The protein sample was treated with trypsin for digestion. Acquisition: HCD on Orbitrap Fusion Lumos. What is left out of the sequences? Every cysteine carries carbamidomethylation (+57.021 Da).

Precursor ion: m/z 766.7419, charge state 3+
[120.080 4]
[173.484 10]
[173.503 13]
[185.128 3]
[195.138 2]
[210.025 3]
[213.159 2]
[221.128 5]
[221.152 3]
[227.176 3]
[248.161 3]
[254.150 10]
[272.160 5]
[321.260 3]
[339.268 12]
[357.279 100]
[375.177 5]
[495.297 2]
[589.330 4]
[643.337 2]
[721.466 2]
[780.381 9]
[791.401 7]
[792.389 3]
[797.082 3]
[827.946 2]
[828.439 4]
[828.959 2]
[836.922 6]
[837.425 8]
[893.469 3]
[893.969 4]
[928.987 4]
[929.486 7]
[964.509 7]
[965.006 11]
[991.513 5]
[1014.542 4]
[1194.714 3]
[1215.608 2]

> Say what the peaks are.
248.161 -> y2, 589.330 -> y6, 791.401 -> y8, 991.513 -> y10, 1215.608 -> y12, 780.381 -> y15^2, 836.922 -> y16^2, 893.469 -> y17^2, 928.987 -> y18^2, 964.509 -> y19^2, 272.160 -> b3, 254.150 -> b3-H2O, 495.297 -> b6-H2O, 721.466 -> b8-H2O, 837.425 -> y16^2 iso1, 893.969 -> y17^2 iso1, 929.486 -> y18^2 iso1, 965.006 -> y19^2 iso1

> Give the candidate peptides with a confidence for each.
GTIVAALLGWTSHSISDGNGLTK (very strong, 99%)

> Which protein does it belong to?
Prostaglandin reductase 1 (Ptgr1, Q91YR9), residues 82 to 104.